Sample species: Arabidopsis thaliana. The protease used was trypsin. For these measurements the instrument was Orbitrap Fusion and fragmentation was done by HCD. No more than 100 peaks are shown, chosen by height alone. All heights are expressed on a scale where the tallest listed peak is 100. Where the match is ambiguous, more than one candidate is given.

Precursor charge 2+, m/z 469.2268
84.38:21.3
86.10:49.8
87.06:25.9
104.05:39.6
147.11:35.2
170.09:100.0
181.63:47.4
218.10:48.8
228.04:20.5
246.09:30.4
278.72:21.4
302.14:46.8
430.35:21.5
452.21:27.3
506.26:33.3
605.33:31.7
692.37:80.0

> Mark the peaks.
86.10 imm. L/I
87.06 a1
104.05 imm. M
147.11 y1
218.10 a2
246.09 b2
302.14 internal SVD
506.26 y4
605.33 y5
692.37 y6

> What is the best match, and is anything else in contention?
NMSVDLMK
Confidence: 99%